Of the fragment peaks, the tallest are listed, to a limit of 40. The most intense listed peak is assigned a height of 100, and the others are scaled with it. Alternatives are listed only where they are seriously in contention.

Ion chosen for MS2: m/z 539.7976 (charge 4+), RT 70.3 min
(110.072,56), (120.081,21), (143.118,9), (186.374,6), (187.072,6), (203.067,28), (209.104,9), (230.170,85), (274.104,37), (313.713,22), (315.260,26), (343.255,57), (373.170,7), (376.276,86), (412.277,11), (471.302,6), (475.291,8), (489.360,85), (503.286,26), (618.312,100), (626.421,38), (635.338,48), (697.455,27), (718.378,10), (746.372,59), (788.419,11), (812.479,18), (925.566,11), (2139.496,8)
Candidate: (tmt)-IC(cam)DQISDAVLDAHLK(tmt) (99%)
Modified residues: a TMT 6/10/11-plex tag on the N-terminus, carbamidomethylation on C2 and a TMT 6/10/11-plex tag on K15
Formula: C88[13C]8H160N22[15N]2O29S
Backbone bonds with an ion: 10 of 14
Neutral mass: 2155.161 Da
Residues the ladder does not order: I5-V9
Identified fragments: [(110.072, "immonium H"), (187.072, "int. DA"), (203.067, "int. SD"), (209.104, "int. AH"), (230.170, "cleaved tag"), (274.104, "int. SDA"), (313.713, "y3(2+)"), (315.260, "a1"), (343.255, "b1"), (373.170, "int. SDAV"), (376.276, "y1"), (475.291, "a2"), (489.360, "y2"), (503.286, "b2"), (618.312, "b3"), (626.421, "y3"), (697.455, "y4"), (718.378, "a4"), (746.372, "b4"), (812.479, "y5"), (925.566, "y6")]

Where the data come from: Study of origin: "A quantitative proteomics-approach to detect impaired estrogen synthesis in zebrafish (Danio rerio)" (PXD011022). The sample analysed here came from Danio rerio. Experimental condition: material: liver; time: 21 days exposure. The peptides come from proteins digested with trypsin. MS instrument: Q Exactive.